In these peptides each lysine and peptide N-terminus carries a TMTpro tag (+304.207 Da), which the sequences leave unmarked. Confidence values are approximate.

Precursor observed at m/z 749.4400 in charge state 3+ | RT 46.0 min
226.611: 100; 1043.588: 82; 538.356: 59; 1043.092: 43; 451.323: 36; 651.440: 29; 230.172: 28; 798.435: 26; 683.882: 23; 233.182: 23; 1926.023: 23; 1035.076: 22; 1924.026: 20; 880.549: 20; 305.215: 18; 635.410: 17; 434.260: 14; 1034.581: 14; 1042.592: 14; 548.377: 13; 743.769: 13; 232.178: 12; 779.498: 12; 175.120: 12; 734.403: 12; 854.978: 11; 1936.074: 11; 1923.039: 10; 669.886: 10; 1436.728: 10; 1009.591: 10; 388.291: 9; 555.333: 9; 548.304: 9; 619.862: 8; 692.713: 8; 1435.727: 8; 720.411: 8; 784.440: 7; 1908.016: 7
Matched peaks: 451.323 [y1 +K] | 538.356 [y2 +S] | 651.440 [y3 +I] | 779.498 [y4 +Q] | 880.549 [y5 +T] | 1009.591 [y6 +E] | 434.260 [b1 +E] | 548.304 [b2 +N] | 555.333 [b4^2+ +KE] | 683.882 [b6^2+ +QE] | 734.403 [b7^2+ +T] | 798.435 [b8^2+ +Q] | 854.978 [b9^2+ +I] | 743.769 [parent-NH3^3+] | 305.215 [tag ion]
Best candidate: ENKEQETQISK
Reliability: high, 99%
Calculated monoisotopic mass: 2245.2736 Da
Precursor error: +10.9 ppm
Explained intensity: 37%
Measured neutral mass: 2245.298 Da
Residues whose order the peaks leave open: K3-E4

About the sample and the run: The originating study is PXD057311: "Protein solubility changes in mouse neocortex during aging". organism=Mus musculus. Recorded for this sample: run type: fraction series; material: neocortex; fraction: basic pH fraction 64. Protein digestion was performed with trypsin. The instrument in this experiment was Orbitrap Exploris 480; ions were fragmented by HCD.